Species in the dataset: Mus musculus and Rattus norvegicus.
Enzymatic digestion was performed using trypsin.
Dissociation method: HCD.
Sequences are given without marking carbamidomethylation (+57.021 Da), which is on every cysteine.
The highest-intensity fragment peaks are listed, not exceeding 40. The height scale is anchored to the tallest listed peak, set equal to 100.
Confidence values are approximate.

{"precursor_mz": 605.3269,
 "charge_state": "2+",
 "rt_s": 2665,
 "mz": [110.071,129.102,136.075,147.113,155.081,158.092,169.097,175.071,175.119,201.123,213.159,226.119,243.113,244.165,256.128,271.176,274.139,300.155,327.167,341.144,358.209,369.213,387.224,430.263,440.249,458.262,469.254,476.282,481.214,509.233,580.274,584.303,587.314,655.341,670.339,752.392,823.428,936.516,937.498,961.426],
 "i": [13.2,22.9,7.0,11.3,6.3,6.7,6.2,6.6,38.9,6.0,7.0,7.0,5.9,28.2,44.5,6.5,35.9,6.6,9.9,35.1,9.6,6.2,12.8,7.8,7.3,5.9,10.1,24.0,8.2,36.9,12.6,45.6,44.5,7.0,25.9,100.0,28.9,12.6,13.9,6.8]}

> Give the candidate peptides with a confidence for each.
SSVLAPAPQDPK (confidence 99%)

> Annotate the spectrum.
y1-18 = 129.102, y1 = 147.113, internal AP = 169.097, b2 = 175.071, internal VL = 213.159, internal PQ = 226.119, y2 = 244.165, b3-18 = 256.128, b3 = 274.139, internal PQD = 341.144, b4-18 = 369.213, b4 = 387.224, a5 = 430.263, b5-18 = 440.249, b5 = 458.262, internal PAPQD = 509.233, y5 = 584.303, y6 = 655.341, y7 = 752.392, y8 = 823.428, y9 = 936.516

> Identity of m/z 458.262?
The peak at m/z 458.262 is b5: the first 5 residues (SSVLA), charge 1+.

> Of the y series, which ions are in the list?
y1, y2, y5, y6, y7, y8 and y9.

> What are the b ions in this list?
b2, b3, b4 and b5.